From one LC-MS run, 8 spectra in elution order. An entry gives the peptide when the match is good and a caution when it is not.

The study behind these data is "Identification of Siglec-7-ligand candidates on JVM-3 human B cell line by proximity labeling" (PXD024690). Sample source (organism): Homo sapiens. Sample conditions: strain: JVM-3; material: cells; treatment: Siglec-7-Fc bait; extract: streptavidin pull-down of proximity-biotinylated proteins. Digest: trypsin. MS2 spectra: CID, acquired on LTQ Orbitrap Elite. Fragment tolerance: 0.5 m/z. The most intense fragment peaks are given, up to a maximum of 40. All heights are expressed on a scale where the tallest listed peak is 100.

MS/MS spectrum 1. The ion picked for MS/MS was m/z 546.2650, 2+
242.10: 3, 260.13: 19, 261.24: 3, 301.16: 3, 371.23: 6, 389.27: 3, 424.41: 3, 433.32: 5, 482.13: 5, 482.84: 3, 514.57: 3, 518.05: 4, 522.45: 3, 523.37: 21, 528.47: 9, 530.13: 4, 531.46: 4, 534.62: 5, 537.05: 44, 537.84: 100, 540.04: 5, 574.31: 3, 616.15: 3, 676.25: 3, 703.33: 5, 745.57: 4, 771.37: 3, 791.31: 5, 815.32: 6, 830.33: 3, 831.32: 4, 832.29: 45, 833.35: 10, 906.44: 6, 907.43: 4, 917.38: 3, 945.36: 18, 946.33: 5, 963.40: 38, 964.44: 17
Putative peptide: KGDS[Formyl]SAEELK, fair; else KGDSS[Formyl]AEELK, speculative
The peaks do not settle the modification site.
Fragment assignments under the best match: 242.10 = y2-H2O | 260.13 = y2 | 301.16 = b3 | 371.23 = y3-H2O | 389.27 = y3 | 482.13 = y9(2+) | 537.05 = prec-H2O(2+) | 574.31 = b6 | 676.25 = y6 | 703.33 = b7 | 791.31 = y7 | 815.32 = b8-NH3 | 832.29 = b8 | 833.35 = b8+i | 906.44 = y8 | 907.43 = y8+i | 917.38 = a9 | 945.36 = b9 | 963.40 = y9 | 964.44 = y9+i

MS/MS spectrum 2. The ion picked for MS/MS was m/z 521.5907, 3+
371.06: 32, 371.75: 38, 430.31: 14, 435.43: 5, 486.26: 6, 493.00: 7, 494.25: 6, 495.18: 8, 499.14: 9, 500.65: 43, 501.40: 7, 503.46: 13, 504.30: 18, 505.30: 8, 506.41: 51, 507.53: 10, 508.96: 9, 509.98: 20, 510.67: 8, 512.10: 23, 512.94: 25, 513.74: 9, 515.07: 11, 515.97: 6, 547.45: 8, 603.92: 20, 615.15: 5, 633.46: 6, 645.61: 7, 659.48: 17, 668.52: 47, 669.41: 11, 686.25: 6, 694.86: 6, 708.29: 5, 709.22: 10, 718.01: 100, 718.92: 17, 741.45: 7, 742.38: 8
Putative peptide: KVELSES[Formyl]EEDKGGK, fair; else KVELS[Formyl]ESEEDKGGK, speculative
The peaks do not settle the modification site.
Fragment assignments under the best match: 486.26 = y5-H2O | 504.30 = y5 | 505.30 = y5+i | 547.45 = y10(2+) | 603.92 = y11(2+) | 633.46 = y6 | 668.52 = y12(2+) | 686.25 = b6 | 718.01 = y13(2+)

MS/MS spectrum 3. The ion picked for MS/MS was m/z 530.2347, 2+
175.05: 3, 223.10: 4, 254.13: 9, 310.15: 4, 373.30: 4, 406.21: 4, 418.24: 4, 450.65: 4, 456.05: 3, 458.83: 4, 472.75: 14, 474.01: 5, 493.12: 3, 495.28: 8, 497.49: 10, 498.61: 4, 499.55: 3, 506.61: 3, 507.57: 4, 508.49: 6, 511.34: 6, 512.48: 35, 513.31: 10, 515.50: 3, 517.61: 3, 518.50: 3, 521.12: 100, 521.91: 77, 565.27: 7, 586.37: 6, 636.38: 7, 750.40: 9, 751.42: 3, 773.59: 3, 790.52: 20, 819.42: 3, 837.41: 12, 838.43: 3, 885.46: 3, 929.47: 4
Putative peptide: [Formyl]-GHSNAFQDR, good
Chemical formula: C43H62N16O16 | Calculated mass: 1058.4530 Da | Mass error: +1.8 ppm | Order not fixed by the main ion series: G1-H2, Q7-D8
Fragment assignments: 175.05 = y1 | 223.10 = b2 | 310.15 = b3 | 406.21 = b4-H2O | 418.24 = y3 | 495.28 = b5 | 521.12 = prec-H2O(2+) | 565.27 = y4 | 636.38 = y5 | 750.40 = y6 | 751.42 = y6+i | 819.42 = y7-H2O | 837.41 = y7 | 838.43 = y7+i | 885.46 = b8

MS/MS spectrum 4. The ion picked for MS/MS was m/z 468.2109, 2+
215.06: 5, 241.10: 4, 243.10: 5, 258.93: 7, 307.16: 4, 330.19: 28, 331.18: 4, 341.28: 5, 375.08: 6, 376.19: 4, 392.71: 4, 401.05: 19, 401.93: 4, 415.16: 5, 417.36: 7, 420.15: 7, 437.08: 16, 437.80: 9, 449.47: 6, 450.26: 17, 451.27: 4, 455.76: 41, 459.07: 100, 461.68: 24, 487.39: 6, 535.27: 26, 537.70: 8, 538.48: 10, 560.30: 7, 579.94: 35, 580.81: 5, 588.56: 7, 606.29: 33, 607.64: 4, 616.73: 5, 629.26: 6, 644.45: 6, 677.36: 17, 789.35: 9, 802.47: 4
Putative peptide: [Formyl]-TEAADLC[Carbamidomethyl]K, good
Chemical formula: C37H62N10O16S | Calculated mass: 934.4066 Da | Mass error: +0.7 ppm | Order not fixed by the main ion series: T1-E2
Fragment assignments: 241.10 = b2-H2O | 307.16 = y2 | 330.19 = b3 | 401.05 = b4 | 401.93 = b4+i | 420.15 = y3 | 459.07 = prec-H2O(2+) | 535.27 = y4 | 606.29 = y5 | 629.26 = b6 | 677.36 = y6 | 789.35 = b7

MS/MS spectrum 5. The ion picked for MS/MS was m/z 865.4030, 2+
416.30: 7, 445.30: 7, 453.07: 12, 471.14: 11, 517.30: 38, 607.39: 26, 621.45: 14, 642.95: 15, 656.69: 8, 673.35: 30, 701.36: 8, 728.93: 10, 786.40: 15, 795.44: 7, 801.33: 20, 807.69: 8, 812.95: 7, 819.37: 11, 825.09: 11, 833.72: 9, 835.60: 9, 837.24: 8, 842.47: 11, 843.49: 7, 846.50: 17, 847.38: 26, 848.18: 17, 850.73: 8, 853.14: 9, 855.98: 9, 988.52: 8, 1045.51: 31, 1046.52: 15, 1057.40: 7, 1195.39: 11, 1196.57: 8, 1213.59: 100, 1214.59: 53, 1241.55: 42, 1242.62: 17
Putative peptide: SADGS[Formyl]APAGEGEGVTLQR, tentative; else [Formyl]-SADGSAPAGEGEGVTLQR, speculative
The peaks do not settle the modification site.
Fragment assignments under the best match: 416.30 = y3 | 517.30 = y4 | 607.39 = y12(2+) | 642.95 = y13(2+) | 673.35 = y6 | 728.93 = y15(2+) | 786.40 = y16(2+) | 812.95 = y17-H2O(2+) | 842.47 = y8-NH3 | 843.49 = y8-NH3+i | 988.52 = y9 | 1045.51 = y10 | 1046.52 = y10+i | 1057.40 = b12 | 1195.39 = b14-H2O | 1213.59 = y12 | 1214.59 = y12+i

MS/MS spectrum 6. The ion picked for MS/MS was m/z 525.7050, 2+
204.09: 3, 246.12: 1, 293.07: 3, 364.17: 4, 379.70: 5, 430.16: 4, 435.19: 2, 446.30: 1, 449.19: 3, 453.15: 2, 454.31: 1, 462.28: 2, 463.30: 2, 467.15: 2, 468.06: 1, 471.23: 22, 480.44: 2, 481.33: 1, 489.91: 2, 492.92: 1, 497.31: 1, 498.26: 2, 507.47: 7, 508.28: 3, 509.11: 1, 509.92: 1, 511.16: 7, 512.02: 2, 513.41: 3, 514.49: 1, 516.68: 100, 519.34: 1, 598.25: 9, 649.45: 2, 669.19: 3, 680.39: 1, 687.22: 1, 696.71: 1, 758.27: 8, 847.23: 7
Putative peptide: [Formyl]-YTC[Carbamidomethyl]SFC[Carbamidomethyl]GK, good
Chemical formula: C44H63N11O15S2 | Calculated mass: 1049.3947 Da | Mass error: +0.8 ppm | Order not fixed by the main ion series: G7-K8
Fragment assignments: 204.09 = y2 | 293.07 = b2 | 364.17 = y3 | 379.70 = y6(2+) | 430.16 = y7(2+) | 435.19 = b3-H2O | 453.15 = b3 | 511.16 = y4 | 512.02 = y4+i | 516.68 = prec-H2O(2+) | 598.25 = y5 | 669.19 = b5-H2O | 758.27 = y6 | 847.23 = b6

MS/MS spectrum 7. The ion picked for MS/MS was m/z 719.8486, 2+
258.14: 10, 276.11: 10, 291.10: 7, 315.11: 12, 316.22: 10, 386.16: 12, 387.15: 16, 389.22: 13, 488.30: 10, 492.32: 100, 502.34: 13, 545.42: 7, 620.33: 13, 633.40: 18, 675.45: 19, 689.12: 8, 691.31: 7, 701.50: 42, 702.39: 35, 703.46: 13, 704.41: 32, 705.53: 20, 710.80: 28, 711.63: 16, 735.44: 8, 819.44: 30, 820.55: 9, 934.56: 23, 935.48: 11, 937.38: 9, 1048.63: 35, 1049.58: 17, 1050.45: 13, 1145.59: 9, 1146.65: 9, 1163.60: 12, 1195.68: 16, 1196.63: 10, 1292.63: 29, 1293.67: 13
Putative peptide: [Formyl]-KSFNDDAMLIEK, fair; else KS[Formyl]FNDDAMLIEK, speculative
The peaks do not settle the modification site.
Fragment assignments under the best match: 258.14 = y2-H2O | 276.11 = y2 | 389.22 = y3 | 488.30 = b4-NH3 | 502.34 = y4 | 620.33 = b5 | 633.40 = y5 | 704.41 = y6 | 710.80 = prec-H2O(2+) | 735.44 = b6 | 819.44 = y7 | 820.55 = y7+i | 934.56 = y8 | 935.48 = y8+i | 937.38 = b8 | 1048.63 = y9 | 1049.58 = y9+i | 1145.59 = b10-H2O | 1146.65 = b10-NH3 | 1163.60 = b10 | 1195.68 = y10 | 1196.63 = y10+i | 1292.63 = b11 | 1293.67 = b11+i

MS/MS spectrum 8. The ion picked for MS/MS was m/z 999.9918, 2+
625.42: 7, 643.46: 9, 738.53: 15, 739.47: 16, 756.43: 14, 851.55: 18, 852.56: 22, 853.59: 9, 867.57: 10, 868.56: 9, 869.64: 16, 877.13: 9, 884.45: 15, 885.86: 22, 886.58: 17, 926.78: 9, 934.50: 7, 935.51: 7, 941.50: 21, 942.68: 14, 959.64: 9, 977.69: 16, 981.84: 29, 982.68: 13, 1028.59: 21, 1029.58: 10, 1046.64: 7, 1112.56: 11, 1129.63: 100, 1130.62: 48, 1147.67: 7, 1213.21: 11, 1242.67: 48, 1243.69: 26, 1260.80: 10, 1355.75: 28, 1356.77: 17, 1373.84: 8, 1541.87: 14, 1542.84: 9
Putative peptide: [Formyl]-KYHDANFIPTVYKC[Carbamidomethyl]SK, speculative; else K[Formyl]YHDANFIPTVYKC[Carbamidomethyl]SK, speculative
The peaks do not settle the modification site.
Fragment assignments under the best match: 625.42 = b5-H2O | 643.46 = b5 | 739.47 = b6-H2O or b12(2+) | 867.57 = y7-H2O | 886.58 = b7-H2O | 1242.67 = y10 | 1243.69 = y10+i